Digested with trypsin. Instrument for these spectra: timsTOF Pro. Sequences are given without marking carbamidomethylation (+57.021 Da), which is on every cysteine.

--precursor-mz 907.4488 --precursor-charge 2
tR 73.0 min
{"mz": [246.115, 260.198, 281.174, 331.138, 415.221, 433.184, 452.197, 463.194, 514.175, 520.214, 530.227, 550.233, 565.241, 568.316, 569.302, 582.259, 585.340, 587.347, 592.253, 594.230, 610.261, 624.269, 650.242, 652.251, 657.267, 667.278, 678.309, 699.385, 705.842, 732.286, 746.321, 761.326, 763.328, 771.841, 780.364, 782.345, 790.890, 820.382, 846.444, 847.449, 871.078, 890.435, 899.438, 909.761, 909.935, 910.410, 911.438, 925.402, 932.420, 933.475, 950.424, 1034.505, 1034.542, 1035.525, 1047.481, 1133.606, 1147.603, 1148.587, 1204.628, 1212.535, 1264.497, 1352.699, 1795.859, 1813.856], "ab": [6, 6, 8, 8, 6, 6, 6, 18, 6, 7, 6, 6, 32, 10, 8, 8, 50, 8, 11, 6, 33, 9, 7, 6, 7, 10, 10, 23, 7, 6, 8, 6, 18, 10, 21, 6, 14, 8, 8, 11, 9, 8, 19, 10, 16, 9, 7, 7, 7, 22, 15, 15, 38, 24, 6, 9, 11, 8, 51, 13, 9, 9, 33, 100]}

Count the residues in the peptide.
Its length is 16 residues.

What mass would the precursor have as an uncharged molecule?
It comes to 1812.883 Da, via (m/z − 1.00728) × 2.

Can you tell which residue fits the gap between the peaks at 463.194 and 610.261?
The spacing of 147.067 matches phenylalanine (F), whose residue mass is 147.068.

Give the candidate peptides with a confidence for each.
SFNNFGITSFNPNNIK (confidence 99%)

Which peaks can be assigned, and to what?
y2: 260.198
b3-18: 331.138
internal-NNFG: 433.184
b4: 463.194
y5-17: 568.316
y5: 585.340
b5-18: 592.253
b5: 610.261
b6: 667.278
y6: 699.385
b7-17: 763.328
b7: 780.364
y7: 846.444
y8: 933.475
b9-18: 950.424
y9: 1034.542
y10: 1147.603
y11: 1204.628
b11-17: 1212.535

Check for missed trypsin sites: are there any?
It has none.

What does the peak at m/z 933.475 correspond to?
Peak m/z 933.475 -> y8: the last 8 residues (SFNPNNIK), charge 1+.